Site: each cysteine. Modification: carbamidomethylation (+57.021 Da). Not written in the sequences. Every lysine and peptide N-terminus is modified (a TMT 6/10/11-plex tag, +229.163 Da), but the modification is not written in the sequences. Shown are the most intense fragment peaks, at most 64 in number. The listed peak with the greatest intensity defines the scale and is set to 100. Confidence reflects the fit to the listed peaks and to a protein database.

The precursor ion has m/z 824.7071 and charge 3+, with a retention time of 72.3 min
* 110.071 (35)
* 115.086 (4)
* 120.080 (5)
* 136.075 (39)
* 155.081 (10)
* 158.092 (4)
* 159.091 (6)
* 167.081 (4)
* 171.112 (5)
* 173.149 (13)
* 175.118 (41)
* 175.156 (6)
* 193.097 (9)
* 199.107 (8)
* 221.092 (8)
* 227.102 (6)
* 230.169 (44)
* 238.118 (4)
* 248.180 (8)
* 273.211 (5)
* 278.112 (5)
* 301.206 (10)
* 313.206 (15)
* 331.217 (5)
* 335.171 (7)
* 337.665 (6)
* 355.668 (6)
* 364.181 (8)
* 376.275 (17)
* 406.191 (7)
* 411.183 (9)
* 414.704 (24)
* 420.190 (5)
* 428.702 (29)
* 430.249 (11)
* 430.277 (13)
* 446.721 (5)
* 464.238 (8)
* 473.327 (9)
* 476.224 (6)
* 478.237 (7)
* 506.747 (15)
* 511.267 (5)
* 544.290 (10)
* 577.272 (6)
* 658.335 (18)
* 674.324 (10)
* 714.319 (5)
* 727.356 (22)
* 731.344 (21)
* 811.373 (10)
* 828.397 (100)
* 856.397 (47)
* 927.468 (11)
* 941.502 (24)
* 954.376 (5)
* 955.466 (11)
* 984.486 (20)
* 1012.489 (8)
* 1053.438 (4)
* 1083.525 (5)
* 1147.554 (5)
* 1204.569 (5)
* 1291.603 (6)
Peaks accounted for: y1 +R at 175.118; y3 +WD at 476.224; y4 +T at 577.272; y5 +P at 674.324; y5^2 at 337.665; y6 +G at 731.344; y7 +P at 828.397; y7^2 at 414.704; y8 +V at 927.468; y8^2 at 464.238; y9 +G at 984.486; y10 +Y at 1147.554; y11 +G at 1204.569; y12 +S at 1291.603; b1 +A at 301.206; b2 +E at 430.249; b3 +N at 544.290; b4 +N at 658.335; b6 +S[+79.9663]E at 954.376; b7 +V at 1053.438; y1-NH3 at 158.092; y6-NH3 at 714.319; y7-NH3 at 811.373; y7-NH3^2 at 406.191; b5-H3PO4 at 727.356; b6-H3PO4 at 856.397; b7-H3PO4 at 955.466; b8-H3PO4 at 1012.489; b9-H3PO4 at 1083.525; a1 at 273.211; int PG at 155.081; int PT-CO at 171.112; int GY-CO at 193.097; int PT at 199.107; int GY at 221.092; int GYG at 278.112; imm Y at 136.075; imm W at 159.091; cleaved tag at 230.169
Sequence: AENNS[+79.9663]EVGASGYGVPGPTWDR
Conf.: high, 99%
Formula: C100[13C]4H156N28[15N]O39P
Monoisotopic mass: 2471.0957 Da
Error: +1.5 ppm
Explained intensity: 69%
Bonds covered: 17 of 20
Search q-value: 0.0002
Order taken from the database: S5-E6, G8-A9, W19-D20

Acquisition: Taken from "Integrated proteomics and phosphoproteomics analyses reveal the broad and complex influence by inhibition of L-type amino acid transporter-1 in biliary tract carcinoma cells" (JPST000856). Sample organism: Homo sapiens. The proteins had been digested by trypsin. The peptides were measured on Q Exactive.